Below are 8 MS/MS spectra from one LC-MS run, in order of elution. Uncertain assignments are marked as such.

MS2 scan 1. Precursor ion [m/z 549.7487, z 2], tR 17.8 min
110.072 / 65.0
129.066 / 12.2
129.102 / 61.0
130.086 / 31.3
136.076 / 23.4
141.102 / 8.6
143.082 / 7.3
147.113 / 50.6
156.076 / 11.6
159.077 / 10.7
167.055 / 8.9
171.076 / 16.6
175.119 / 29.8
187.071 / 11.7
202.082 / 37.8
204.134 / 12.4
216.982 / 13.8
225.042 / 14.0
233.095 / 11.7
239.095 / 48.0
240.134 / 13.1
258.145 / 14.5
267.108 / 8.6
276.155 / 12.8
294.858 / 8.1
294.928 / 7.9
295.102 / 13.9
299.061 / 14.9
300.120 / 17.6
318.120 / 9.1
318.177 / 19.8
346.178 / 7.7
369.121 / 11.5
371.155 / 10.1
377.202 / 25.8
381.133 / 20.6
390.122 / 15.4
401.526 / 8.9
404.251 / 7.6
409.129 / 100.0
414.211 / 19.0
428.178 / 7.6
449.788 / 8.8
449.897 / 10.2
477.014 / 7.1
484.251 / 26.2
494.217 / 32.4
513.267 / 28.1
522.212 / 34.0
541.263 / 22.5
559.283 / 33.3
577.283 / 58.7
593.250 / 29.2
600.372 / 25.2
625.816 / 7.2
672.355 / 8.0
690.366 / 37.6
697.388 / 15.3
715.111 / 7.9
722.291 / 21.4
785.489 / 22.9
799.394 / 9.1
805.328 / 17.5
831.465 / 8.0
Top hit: (-17.03)-QC(+57.02)HIAETEK
Estimated probability: 99%
Competing matches: nothing close
Ion assignments:
imm. H: 110.07
y1-H2O: 129.10
y1-NH3: 130.09
y1: 147.11
y2-H2O: 258.15
y2: 276.16
y3: 377.20
a3: 381.13
b3: 409.13
y7++: 414.21
a4: 494.22
b4: 522.21
y5: 577.28
b5: 593.25
y6-H2O: 672.36
y6: 690.37
b6: 722.29
b7-H2O: 805.33

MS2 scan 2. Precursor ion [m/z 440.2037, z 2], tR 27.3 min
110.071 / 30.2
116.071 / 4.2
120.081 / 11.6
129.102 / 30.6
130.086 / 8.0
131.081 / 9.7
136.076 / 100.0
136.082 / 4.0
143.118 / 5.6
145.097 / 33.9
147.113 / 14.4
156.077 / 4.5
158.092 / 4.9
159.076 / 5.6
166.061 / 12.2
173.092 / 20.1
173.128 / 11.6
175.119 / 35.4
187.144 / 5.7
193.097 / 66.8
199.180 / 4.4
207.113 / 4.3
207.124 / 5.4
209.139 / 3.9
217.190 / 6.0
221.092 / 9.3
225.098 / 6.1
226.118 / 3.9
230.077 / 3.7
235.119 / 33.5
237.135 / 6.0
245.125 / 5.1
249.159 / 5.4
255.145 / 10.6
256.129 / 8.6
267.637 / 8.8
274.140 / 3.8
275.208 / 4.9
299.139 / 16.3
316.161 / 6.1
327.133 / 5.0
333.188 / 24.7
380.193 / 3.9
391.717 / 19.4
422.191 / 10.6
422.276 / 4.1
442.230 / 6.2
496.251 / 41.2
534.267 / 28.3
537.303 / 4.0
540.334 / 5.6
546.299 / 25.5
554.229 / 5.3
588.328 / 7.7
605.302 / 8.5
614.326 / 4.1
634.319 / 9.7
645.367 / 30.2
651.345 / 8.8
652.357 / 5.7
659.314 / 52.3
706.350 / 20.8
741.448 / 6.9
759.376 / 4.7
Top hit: GYYYASR
Estimated probability: 95%
Competing matches: nothing close
Ion assignments:
imm. Y: 136.08
y1-NH3: 158.09
y1: 175.12
a2: 193.10
b2: 221.09
y2-NH3: 245.13
y3-NH3: 316.16
y3: 333.19
y4: 496.25
y5: 659.31

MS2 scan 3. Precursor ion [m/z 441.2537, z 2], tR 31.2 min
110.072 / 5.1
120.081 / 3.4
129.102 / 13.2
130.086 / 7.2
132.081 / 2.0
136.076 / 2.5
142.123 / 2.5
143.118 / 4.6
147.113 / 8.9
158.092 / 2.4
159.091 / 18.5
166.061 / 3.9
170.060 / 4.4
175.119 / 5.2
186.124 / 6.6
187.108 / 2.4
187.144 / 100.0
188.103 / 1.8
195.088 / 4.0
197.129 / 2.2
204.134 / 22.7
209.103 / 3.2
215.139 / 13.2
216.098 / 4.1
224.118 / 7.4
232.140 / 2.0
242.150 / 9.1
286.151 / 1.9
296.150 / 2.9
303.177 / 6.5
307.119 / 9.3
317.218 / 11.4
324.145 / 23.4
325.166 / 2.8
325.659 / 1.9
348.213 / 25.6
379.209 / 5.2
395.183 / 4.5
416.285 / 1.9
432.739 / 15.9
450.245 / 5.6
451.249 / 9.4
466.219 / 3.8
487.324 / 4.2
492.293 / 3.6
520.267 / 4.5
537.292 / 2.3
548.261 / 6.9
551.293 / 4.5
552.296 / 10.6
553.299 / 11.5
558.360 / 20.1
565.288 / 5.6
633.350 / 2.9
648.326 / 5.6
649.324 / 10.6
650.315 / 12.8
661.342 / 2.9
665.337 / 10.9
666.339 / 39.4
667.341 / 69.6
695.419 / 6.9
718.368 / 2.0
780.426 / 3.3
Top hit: WHAAVIGK
Estimated probability: 99%
Competing matches: nothing close
Ion assignments:
imm. H: 110.07
y1-H2O: 129.10
y1-NH3: 130.09
y1: 147.11
imm. W: 159.09
y2-H2O: 186.12
y2-NH3: 187.11
y2: 204.13
AAV internal: 242.15
a2: 296.15
y3: 317.22
b2: 324.15
y7++: 348.21
HAAV internal: 379.21
b3: 395.18
y4: 416.29
precursor-NH3++: 432.74
b4: 466.22
y5: 487.32
a5: 537.29
y6: 558.36
b5: 565.29
y7: 695.42

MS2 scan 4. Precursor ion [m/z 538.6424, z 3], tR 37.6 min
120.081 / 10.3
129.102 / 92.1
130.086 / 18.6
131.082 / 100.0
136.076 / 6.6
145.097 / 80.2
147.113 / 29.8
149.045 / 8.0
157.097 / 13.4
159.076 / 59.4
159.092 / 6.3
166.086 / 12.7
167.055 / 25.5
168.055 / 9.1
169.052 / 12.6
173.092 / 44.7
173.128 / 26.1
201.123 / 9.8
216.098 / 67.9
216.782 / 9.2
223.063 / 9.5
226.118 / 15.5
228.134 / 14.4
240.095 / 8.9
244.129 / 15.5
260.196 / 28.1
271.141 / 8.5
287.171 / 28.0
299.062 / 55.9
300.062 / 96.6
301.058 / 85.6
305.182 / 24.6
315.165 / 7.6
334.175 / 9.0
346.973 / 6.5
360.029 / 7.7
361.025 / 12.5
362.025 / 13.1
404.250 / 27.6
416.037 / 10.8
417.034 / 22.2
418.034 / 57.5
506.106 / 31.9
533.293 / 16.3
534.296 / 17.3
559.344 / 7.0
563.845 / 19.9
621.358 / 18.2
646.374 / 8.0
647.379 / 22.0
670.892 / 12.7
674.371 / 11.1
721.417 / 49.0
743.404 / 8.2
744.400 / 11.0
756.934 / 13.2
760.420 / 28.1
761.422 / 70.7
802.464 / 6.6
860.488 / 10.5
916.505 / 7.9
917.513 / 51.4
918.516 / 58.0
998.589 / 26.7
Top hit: TATVDKPVKDVAELK
Estimated probability: 99%
Competing matches: nothing close
Ion assignments:
y1-H2O: 129.10
y1-NH3: 130.09
a2: 145.10
y1: 147.11
b2: 173.09
y2: 260.20
y5: 559.34
y10++: 563.85
y11++: 621.36
y12++: 670.89
y6: 674.37
y13++: 721.42
y14++: 756.93
y7: 802.46
y9: 998.59
Likely interfering peptide: SAGVNLEVGTK [z=2] - b2 159.08, b3 216.10, y3 305.18, b4 315.17, y4 404.25, y5 533.29, y6 646.37, y7 760.42, y9 916.51

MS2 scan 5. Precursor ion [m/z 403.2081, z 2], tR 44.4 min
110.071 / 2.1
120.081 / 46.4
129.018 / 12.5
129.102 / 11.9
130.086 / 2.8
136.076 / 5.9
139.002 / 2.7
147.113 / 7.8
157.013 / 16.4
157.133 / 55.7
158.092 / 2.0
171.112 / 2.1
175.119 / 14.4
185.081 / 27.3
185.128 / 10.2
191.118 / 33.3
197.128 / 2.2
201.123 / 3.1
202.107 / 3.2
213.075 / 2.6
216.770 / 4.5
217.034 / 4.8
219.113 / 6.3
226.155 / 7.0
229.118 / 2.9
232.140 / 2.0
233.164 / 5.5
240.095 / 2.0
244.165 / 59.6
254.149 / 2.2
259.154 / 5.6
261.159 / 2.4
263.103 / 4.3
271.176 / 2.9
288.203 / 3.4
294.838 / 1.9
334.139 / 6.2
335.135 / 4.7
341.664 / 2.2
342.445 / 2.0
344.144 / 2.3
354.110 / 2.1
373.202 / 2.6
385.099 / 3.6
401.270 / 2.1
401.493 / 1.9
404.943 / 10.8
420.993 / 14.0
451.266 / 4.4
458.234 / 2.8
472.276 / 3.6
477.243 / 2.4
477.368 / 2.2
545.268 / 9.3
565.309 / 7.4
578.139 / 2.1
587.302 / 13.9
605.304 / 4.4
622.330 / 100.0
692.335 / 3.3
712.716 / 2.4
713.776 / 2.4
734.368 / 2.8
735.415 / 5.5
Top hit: AFDLDPK
Estimated probability: 95%
Competing matches: nothing close
Ion assignments:
imm. F: 120.08
y1-H2O: 129.10
y1-NH3: 130.09
y1: 147.11
a2: 191.12
b2: 219.11
y2-H2O: 226.16
y2: 244.17
b3: 334.14
DLD internal: 344.14
y4: 472.28
y5: 587.30
y6: 734.37

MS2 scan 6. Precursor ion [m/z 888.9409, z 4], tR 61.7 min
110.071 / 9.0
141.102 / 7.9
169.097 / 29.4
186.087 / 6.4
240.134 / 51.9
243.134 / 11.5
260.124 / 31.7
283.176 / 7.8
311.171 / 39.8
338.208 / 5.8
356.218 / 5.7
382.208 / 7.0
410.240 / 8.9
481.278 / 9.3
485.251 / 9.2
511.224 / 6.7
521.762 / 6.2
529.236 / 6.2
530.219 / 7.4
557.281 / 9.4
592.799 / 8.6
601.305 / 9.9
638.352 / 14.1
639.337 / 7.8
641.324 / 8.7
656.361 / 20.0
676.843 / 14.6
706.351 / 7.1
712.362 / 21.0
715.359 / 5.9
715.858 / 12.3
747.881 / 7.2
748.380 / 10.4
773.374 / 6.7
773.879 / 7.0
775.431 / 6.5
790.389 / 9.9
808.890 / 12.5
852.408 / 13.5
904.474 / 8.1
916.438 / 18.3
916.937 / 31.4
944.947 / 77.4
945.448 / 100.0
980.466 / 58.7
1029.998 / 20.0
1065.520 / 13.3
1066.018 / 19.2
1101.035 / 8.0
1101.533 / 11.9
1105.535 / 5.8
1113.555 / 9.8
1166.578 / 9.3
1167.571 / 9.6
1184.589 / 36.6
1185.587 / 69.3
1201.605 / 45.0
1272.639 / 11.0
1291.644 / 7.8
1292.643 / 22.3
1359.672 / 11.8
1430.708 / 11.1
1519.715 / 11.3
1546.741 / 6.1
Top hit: ELLSNVGSGAGGAAPAAAVAGGASADASAPAEEK(+114.04)KEEK
Estimated probability: 50%
Competing matches: ELLSNVGSGAGGAAPAAAVAGGASADASAPAEEKK(+114.04)EEK, 50%
Too few site-determining ions to place the modification firmly.
Ion assignments (top candidate):
AP-CO internal: 141.10
AP internal: 169.10
GAG internal: 186.09
AAP internal: 240.13
b2: 243.13
AAPA internal: 311.17
b3-H2O: 338.21
b3: 356.22
PAAAV internal: 410.24
PAAAVA internal: 481.28
y9-NH3++: 592.80
y9++: 601.31
b6-H2O: 638.35
b6-NH3: 639.34
b6: 656.36
y12++: 715.86
y13++: 773.37
y13++ 13C: 773.88
y5: 775.43
y24+++: 790.39
y14++: 808.89
y15++: 852.41
y6: 904.47
y17++: 916.44
y17++ 13C: 916.94
y18++: 944.95
y18++ 13C: 945.45
y19++: 980.47
y20++: 1030.00
y21++: 1065.52
y21++ 13C: 1066.02
y22++: 1101.04
y22++ 13C: 1101.53
b13: 1113.56
b14-H2O: 1166.58
b14-NH3: 1167.57
b14: 1184.59
y9: 1201.61
y10: 1272.64
y11: 1359.67
y12: 1430.71
y34-H2O++: 1546.74

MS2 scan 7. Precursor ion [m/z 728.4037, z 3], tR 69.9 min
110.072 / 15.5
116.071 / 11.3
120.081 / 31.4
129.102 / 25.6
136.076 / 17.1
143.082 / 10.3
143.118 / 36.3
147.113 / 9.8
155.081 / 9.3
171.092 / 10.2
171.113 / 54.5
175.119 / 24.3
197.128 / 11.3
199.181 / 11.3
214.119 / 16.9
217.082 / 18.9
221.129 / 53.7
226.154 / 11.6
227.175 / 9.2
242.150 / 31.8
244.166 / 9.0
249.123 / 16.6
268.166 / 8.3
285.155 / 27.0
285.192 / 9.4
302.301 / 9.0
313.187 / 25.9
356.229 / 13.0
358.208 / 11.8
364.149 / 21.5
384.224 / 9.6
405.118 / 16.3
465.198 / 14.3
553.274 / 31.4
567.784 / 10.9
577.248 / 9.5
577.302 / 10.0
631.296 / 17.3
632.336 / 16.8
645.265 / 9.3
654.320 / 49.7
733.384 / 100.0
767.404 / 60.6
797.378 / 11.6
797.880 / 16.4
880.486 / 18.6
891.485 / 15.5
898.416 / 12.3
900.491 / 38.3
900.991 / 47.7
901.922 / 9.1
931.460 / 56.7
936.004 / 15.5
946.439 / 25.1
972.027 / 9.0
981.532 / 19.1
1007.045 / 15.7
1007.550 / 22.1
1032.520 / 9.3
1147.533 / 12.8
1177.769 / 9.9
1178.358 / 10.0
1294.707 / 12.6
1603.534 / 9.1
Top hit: VAAAAPGHTIAK(+114.04)TLLTGSYAR
Estimated probability: 99%
Competing matches: nothing close
Ion assignments:
imm. H: 110.07
imm. Y: 136.08
a2: 143.12
b2: 171.11
y1: 175.12
AAA internal: 214.12
b3: 242.15
AAAA internal: 285.16
a4: 285.19
b4: 313.19
a5: 356.23
b5: 384.22
y5: 553.27
y6: 654.32
y7: 767.40
y8: 880.49
y16-H2O++: 891.49
y16++: 900.49
y16++ 13C: 900.99
y17++: 936.00
y9: 981.53
y19++: 1007.05
y19++ 13C: 1007.55
y11: 1294.71

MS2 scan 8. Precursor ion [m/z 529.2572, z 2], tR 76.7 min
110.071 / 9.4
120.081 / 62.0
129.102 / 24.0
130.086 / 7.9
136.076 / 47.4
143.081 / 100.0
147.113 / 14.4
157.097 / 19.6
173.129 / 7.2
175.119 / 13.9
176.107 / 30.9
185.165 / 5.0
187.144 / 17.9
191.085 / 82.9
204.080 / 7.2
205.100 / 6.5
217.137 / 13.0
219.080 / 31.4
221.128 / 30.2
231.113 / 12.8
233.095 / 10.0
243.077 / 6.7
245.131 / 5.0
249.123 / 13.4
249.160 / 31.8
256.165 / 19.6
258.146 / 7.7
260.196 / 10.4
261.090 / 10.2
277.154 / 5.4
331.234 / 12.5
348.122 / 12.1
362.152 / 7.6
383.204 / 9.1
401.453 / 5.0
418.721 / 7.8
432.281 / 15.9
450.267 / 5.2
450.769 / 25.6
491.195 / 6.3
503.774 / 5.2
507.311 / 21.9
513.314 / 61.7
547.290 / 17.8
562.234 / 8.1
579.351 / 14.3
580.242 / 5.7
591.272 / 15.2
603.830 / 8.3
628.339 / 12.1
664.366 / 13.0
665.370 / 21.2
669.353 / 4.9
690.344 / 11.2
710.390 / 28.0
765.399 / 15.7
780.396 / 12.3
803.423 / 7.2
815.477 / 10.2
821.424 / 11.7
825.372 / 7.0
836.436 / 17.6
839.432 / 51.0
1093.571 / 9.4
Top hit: SMEMFTALK
Estimated probability: 99%
Competing matches: nothing close
Ion assignments:
imm. F: 120.08
y1-H2O: 129.10
y1-NH3: 130.09
y1: 147.11
a2: 191.09
b2: 219.08
y2: 260.20
y3: 331.23
b3: 348.12
y4: 432.28
y5: 579.35
y6: 710.39
y7-H2O: 821.42
y7: 839.43
Likely interfering peptide: FTMLSGIAHDPIQR [z=3] - y1 175.12, b2 249.12, y4 513.31, y5 628.34, y6 765.40, y7 836.44, y10 1093.57

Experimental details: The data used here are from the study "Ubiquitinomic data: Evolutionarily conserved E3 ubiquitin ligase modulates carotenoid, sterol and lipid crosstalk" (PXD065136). The sample was obtained from Phaffia rhodozyma. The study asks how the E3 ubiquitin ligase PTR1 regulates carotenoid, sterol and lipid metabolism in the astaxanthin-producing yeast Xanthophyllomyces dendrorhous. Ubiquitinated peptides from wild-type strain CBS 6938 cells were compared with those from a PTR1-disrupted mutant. Proteins were extracted from 12 h cultures in urea buffer, alkylated with iodoacetamide, digested with trypsin and desalted on C18. K-ε-GG peptides were enriched by antibody. Analysis used nanoLC C18 on a Q Exactive HF-X in positive mode, DDA top20 with HCD. Recorded for this sample: strain: CBS 6938; material: cells; time: 12 h culture; extract: K-ε-GG ubiquitin remnant peptide enrichment. Protease: trypsin. The peptide ions were fragmented by HCD; the mass spectrometer was Q Exactive HF-X.